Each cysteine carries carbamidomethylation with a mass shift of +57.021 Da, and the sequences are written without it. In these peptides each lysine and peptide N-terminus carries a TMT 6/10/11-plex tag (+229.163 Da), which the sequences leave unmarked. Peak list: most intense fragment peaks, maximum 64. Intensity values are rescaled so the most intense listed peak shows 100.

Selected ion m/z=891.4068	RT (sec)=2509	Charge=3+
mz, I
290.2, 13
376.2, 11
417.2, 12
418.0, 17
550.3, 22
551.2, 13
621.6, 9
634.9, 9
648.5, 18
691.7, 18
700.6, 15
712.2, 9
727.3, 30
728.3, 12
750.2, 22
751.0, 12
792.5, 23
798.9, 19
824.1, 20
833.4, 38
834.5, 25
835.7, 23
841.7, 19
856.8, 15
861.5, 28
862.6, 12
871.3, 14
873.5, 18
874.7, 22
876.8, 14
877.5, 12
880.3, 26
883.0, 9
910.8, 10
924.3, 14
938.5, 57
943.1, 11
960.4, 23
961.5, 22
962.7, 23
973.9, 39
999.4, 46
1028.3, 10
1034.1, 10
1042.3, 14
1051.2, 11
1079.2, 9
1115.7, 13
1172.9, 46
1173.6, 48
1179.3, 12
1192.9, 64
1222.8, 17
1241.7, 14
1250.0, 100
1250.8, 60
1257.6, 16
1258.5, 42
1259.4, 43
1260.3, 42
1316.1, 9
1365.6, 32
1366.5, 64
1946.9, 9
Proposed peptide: VNFCPLPSEQCYQAPGGPEDR and a sodium ion in place of a proton (+21.982 Da), position not fixed by the fragments
Estimated confidence: low
Neutral mass: 2671.199 Da
Fragment annotation: 290.2: y(2) | 727.3: y(7) | 856.8: y(15) 2+ | 1042.3: y(18) 2+ | 1115.7: y(19) 2+ | 1172.9: y(20) 2+ | 750.2: b(4) | 960.4: b(6) | 648.5: b(9) 2+ | 712.2: b(10) 2+ | 792.5: b(11) 2+ | 973.9: b(14) 2+ | 1079.2: b(17) 2+ | 1250.0: b(20) 2+ | 728.3: y(7) isotope

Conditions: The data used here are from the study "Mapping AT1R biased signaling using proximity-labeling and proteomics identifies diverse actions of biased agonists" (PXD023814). The sample is from Homo sapiens. Sample details: material: cells (streptavidin-enriched proximity-labeled proteins); genotype: doxycycline-inducible AT1R-APEX overexpression; extract: biotin-streptavidin enrichment; method: TMT multiplexed labeling, Orbitrap. The proteins were cleaved with trypsin. The method of fragmentation was CID. Expect fragment mass errors of up to 0.5 m/z.